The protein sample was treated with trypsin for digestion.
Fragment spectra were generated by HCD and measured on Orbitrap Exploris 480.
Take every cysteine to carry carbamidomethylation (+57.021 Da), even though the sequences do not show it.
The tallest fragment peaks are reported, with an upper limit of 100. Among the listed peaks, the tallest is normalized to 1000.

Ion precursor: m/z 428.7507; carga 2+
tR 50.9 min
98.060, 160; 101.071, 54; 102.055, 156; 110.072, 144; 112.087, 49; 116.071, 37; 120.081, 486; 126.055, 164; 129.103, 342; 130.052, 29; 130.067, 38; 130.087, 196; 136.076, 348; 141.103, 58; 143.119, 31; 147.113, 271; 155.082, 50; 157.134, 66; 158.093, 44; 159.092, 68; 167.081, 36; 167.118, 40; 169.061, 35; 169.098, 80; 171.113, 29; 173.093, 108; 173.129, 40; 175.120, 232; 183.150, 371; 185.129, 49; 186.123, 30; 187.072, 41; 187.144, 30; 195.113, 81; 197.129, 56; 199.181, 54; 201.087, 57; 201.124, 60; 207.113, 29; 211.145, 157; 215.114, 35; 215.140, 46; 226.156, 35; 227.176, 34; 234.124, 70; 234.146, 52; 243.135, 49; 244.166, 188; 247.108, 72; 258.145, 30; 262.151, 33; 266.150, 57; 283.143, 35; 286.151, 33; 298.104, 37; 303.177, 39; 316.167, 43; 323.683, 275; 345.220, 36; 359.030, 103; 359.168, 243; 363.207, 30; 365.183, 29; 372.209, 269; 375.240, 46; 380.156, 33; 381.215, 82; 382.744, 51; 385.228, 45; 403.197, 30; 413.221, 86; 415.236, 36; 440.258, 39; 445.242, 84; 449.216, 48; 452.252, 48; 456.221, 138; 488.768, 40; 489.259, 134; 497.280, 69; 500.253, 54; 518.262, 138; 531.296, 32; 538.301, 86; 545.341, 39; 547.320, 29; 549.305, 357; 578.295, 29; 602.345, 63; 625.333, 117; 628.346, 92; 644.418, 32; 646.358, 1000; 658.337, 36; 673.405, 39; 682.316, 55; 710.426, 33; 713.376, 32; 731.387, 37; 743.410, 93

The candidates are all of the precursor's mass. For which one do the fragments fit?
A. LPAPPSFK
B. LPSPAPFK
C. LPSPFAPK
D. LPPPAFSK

It's D: LPPPAFSK. Matched b and y ion counts: 7 for A, 6 for B, 7 for C and 10 for D.

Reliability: confident, 99%
Assignments:
| m/z | ion |
|---|---|
| 147.113 | y1 |
| 234.146 | y2 |
| 381.215 | y3 |
| 452.252 | y4 |
| 549.305 | y5 |
| 646.358 | y6 |
| 323.683 | y6++ |
| 743.410 | y7 |
| 372.209 | y7++ |
| 211.145 | b2 |
| 129.103 | y1-H2O |
| 130.087 | y1-NH3 |
| 363.207 | y3-H2O |
| 531.296 | y5-H2O |
| 266.150 | y5-H2O++ |
| 628.346 | y6-H2O |
| 183.150 | a2 |
| 316.167 | int. PAF |
| 403.197 | int. PAFS |
| 413.221 | int. PPAF |
| 500.253 | int. PPAFS |
| 120.081 | imm F |